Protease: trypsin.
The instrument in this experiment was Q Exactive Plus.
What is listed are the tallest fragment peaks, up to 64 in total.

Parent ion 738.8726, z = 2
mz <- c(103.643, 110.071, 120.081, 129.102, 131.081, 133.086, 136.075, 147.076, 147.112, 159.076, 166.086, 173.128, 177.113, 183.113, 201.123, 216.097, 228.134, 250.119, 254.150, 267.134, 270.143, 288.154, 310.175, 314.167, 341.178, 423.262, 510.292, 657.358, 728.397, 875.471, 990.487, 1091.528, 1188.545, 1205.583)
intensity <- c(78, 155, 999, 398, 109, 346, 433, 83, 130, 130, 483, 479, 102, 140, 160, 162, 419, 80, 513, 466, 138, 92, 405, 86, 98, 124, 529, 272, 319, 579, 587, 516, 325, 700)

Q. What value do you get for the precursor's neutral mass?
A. 1475.731 Da = 2 × (m/z − 1.00728).

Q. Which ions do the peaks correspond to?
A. immonium F 120.081, y1-H2O 129.102, a2 131.081, immonium Y 136.075, y1 147.112, b2 159.076, internal-SI-CO 173.128, internal-SI-H2O 183.113, internal-SI 201.123, internal-NT 216.097, internal-IN 228.134, b3-H2O 254.150, y2 310.175, y3 423.262, y4 510.292, y5 657.358, y6 728.397, y7 875.471, y8 990.487, y9 1091.528, y10-NH3 1188.545, y10 1205.583

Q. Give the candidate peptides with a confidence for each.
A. ASINTDFAFSLYK
Estimated confidence: confident

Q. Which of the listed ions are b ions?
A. b2.

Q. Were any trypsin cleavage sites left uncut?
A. None present.

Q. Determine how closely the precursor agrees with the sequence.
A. The m/z should be 738.8721 in theory, so the error is +0.7 ppm.

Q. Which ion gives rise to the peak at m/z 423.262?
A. The annotation at m/z 423.262 is y3, which stands for the last 3 residues (LYK), charge 1+.